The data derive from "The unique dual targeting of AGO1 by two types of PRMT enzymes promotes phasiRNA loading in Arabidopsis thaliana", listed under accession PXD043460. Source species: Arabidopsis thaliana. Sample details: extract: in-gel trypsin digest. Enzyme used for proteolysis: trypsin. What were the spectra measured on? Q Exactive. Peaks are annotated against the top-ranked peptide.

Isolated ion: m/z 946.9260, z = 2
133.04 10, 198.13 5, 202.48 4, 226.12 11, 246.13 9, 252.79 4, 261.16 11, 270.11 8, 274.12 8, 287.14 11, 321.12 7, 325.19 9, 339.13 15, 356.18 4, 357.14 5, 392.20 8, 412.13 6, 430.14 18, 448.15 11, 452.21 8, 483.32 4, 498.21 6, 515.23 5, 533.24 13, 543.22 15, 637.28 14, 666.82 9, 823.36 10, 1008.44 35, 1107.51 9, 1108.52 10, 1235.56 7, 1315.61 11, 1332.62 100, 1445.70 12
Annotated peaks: y2 +NK at 261.16, y3 +M at 392.20, y5 +NM at 637.28, y6 +W at 823.36, y8 +GQ at 1008.44, y9 +V at 1107.51, y10 +Q at 1235.56, y11 +P at 1332.62, y11^2 at 666.82, y12 +L at 1445.70, b4 at 448.15, y11-NH3 at 1315.61, b3-H2O at 270.11, b4-H2O at 430.14, b5-H2O at 543.22, int PQ-CO at 198.13, int PQ at 226.12, int C[Carbamidomethyl]L-CO at 246.13, int C[Carbamidomethyl]L at 274.12, int PQV at 325.19, C(cam) immonium at 133.04, y9 13C at 1108.52
Interpretation: EGTC[Carbamidomethyl]LPQVGQWNMMNK [near certain]
Formula: C79H125N23O25S3; Calculated mass: 1891.8379 Da; Precursor mass error: -0.2 ppm; Intensity explained: 78%; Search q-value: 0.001; Residues the ladder does not order: E1-C4, G9-Q10, N12-M13, N15-K16